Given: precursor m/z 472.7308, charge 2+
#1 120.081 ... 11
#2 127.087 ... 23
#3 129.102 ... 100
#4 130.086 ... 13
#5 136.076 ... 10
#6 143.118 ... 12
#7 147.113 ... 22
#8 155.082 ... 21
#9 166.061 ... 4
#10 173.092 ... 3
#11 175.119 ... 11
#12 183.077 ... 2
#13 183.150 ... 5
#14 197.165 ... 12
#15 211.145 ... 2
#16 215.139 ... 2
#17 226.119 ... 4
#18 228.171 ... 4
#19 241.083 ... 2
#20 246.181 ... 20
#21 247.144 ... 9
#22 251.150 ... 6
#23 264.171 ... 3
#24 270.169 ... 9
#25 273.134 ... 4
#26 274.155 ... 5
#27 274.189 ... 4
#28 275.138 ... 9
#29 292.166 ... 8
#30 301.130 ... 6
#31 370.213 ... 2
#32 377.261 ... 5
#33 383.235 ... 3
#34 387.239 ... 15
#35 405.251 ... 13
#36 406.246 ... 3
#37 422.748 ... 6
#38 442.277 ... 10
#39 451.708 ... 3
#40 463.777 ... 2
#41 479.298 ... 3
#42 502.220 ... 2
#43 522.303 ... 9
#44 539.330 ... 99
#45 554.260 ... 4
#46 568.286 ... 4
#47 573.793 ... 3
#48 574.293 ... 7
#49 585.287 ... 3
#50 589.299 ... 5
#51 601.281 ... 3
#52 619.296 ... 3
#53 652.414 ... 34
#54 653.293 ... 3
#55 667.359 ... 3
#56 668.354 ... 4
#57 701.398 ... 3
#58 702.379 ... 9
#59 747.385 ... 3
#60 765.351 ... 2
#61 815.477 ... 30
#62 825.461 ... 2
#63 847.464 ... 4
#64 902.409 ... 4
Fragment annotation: y1 = 147.113 | y5 = 653.293 | b2 = 292.166 | y1-H2O = 129.102 | y1-NH3 = 130.086 | y5-CH4SO = 589.299 | b2-H2O = 274.155 | b2-NH3 = 275.138 | a2 = 264.171 | imm F = 120.081 | imm Y = 136.076
Match: KYPDFM[+15.9949]K 0.75; else another sequence or form 0.25
Probable second peptide in the scan: KYIPPVAR/2 at m/z 472.29, with y1 = 175.119 | b3 = 405.251 | y4 = 442.277 | y5 = 539.330 | y6 = 652.414 | y7 = 815.477

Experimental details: Sample details: organism: Metallosphaera javensis; material: whole cells; treatment: none (host monoculture). Proteins were digested with trypsin. The mass spectrometer used was Orbitrap Exploris 480, with HCD as the fragmentation method.